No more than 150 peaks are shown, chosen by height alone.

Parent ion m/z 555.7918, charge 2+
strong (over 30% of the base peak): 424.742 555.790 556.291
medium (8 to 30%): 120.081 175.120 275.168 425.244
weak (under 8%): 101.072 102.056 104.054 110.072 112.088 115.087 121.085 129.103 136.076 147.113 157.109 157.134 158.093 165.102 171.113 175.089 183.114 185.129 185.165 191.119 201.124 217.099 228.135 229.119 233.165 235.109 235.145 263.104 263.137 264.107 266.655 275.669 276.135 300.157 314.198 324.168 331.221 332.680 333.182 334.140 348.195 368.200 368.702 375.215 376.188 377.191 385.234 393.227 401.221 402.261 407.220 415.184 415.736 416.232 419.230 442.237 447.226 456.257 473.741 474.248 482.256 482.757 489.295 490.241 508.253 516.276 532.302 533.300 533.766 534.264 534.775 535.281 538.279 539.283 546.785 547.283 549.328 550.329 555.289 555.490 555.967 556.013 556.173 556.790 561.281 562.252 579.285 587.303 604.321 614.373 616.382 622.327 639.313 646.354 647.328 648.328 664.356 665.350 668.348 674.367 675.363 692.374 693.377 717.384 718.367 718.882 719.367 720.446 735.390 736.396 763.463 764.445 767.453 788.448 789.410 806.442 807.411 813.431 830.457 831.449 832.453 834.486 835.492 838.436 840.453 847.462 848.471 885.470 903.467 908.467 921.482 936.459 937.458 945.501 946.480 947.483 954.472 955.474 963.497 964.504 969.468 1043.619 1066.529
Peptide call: FDLADFARR
Confidence in the match: confident
Lower-ranked matches: nothing close
Elemental formula: C50H75N15O14
Calculated mass: 1109.5618 Da
Intensity explained: 75%
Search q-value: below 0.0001
Protein match: ADP-ribosylglycohydrolase family protein (DVU_3282, Q725Z2)
Position in protein: 77-85
Species: Nitratidesulfovibrio vulgaris
Measured neutral mass: 1109.569 Da
Explained peaks:
ion	m/z
immonium R-NH3	112.088
immonium F	120.081
immonium F isotope	121.085
y1-H2O	157.109
internal-LA-CO	157.134
y1-NH3	158.093
y1	175.120
internal-LA	185.129
internal-DL-CO	201.124
internal-DL	229.119
a2	235.109
b2	263.104
b2 isotope	264.107
y4-NH3++	266.655
y4++	275.168
y4++ isotope	275.669
internal-DLA	300.157
y2-NH3	314.198
y5-NH3++	324.168
y2	331.221
y5++	332.680
y5++ isotope	333.182
internal-ADF	334.140
a3	348.195
y6++	368.200
y6++ isotope	368.702
internal-FAR	375.215
b3	376.188
b3 isotope	377.191
y3-NH3	385.234
y3	402.261
internal-DLAD	415.184
y7-H2O++	415.736
y7-NH3++	416.232
a4	419.230
y7++	424.742
y7++ isotope	425.244
b4	447.226
y8-NH3++	473.741
y8++	482.256
y8++ isotope	482.757
internal-DFAR	490.241
y4-NH3	532.302
parent-H2O++	546.785
parent-H2O++ isotope	547.283
y4	549.328
y4 isotope	550.329
parent++	555.790
b5	562.252
y5-NH3	647.328
y5-NH3 isotope	648.328
y5	664.356
y6-H2O	717.384
y6-NH3	718.367
y6-NH3 isotope	719.367
y6	735.390
y6 isotope	736.396
y7-NH3	831.449
y7-NH3 isotope	832.453
y7	848.471
a8	908.467
b8	936.459
b8 isotope	937.458
y8-H2O	945.501
y8-NH3	946.480
y8-NH3 isotope	947.483
y8	963.497
y8 isotope	964.504

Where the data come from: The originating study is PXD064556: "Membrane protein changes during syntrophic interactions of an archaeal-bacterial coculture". The study covers Nitratidesulfovibrio vulgaris str. Hildenborough and Methanococcus maripaludis S2. The sample: material: whole cells; medium: CCMA medium, anaerobic, 37 °C; time: stationary phase. Proteins were proteolysed with trypsin. MS2 spectra: HCD, acquired on Orbitrap Exploris 480.